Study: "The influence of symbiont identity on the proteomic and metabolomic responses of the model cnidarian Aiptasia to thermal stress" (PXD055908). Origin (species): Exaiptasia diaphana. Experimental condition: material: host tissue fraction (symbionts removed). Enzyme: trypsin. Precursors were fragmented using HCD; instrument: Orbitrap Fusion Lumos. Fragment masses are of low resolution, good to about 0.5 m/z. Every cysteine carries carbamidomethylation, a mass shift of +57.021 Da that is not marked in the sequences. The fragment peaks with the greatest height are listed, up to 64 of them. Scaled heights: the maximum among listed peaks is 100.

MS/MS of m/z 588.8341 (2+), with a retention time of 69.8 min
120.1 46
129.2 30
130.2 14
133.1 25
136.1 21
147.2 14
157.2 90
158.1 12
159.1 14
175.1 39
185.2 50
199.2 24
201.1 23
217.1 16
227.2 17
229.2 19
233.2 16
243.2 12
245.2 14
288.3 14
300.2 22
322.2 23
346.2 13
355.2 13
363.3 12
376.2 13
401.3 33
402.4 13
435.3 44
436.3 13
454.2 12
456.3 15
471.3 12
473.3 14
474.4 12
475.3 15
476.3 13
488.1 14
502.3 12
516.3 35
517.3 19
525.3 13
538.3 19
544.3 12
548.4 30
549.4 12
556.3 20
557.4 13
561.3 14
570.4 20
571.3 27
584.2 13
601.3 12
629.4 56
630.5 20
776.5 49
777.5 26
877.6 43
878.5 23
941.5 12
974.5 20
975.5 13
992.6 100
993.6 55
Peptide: ALDTFIDLLR (almost certain)
Mods: none; Chemical formula: C54H89N13O16; Calculated monoisotopic mass: 1175.6550 Da; Error: -1.2 ppm; Matched intensity: 49%; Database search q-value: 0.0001; Order taken from the database: A1-L2
Assignments: {"175.1": "y1", "288.3": "y2", "401.3": "y3", "516.3": "y4", "629.4": "y5", "776.5": "y6", "877.6": "y7", "992.6": "y8", "185.2": "b2", "300.2": "b3", "548.4": "b5", "157.2": "a2 or y1-H2O", "120.1": "F immonium", "549.4": "b5 13C", "630.5": "y5 13C", "777.5": "y6 13C", "878.5": "y7 13C", "993.6": "y8 13C"}